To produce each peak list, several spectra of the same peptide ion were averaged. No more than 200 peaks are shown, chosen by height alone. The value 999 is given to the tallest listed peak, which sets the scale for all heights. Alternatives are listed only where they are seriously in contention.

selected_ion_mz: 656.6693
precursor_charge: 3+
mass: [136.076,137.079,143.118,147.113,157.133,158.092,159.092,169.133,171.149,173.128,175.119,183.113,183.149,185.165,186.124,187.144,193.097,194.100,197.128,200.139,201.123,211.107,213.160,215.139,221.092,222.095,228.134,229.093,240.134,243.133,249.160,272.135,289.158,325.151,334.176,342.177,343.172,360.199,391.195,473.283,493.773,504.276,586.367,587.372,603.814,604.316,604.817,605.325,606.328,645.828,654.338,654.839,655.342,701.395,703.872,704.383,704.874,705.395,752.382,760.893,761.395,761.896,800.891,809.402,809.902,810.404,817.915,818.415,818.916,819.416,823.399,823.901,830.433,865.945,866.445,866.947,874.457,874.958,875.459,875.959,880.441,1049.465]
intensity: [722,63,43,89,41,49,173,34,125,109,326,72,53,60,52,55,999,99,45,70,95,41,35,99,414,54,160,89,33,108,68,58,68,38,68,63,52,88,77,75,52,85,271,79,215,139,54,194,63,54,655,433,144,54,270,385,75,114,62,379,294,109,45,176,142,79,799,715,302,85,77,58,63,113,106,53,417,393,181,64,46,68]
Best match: GYLNNVTGYREDLLANR
Estimated confidence: 0.99
Chemical formula: C85H134N26O28; Theoretical neutral mass: 1966.9861 Da; Bond coverage: 14 of 16; Stretches of unproven order: G1-Y2, G8-Y9
Peak annotations: 175.119 y1+, 289.158 y2+, 360.199 y3+, 473.283 y4+, 586.367 y5+, 701.395 y6+, 830.433 y7+, 493.773 y8++, 603.814 y10++, 654.338 y11++, 703.872 y12++, 760.893 y13++, 817.915 y14++, 874.457 y15++, 221.092 b2+, 334.176 b3+, 158.092 y1-NH3+, 272.135 y2-NH3+, 343.172 y3-NH3+, 645.828 y11-NH3++, 752.382 y13-NH3++, 809.402 y14-NH3++, 865.945 y15-NH3++, 193.097 a2+, 173.128 internal VT-CO, 183.113 internal VT-H2O, 200.139 internal LN-CO, 201.123 internal VT, 228.134 internal LN, 229.093 internal NN, 342.177 internal LNN, 391.195 internal YLN, 136.076 imm Y, 137.079 imm Y 13C, 194.100 a2+ 13C, 222.095 b2+ 13C, 587.372 y5+ 13C, 604.316 y10++ 13C, 604.817 y10++ 13C2, 654.839 y11++ 13C, 655.342 y11++ 13C2, 704.383 y12++ 13C, 704.874 y12++ 13C2, 761.395 y13++ 13C, 761.896 y13++ 13C2, 809.902 y14-NH3++ 13C, 810.404 y14-NH3++ 13C2, 818.415 y14++ 13C, 818.916 y14++ 13C2, 819.416 y14++ 13C3, 866.445 y15-NH3++ 13C, 866.947 y15-NH3++ 13C2, 874.958 y15++ 13C, 875.459 y15++ 13C2, 875.959 y15++ 13C3

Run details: The sample was obtained from Escherichia coli. Fragmentation | HCD.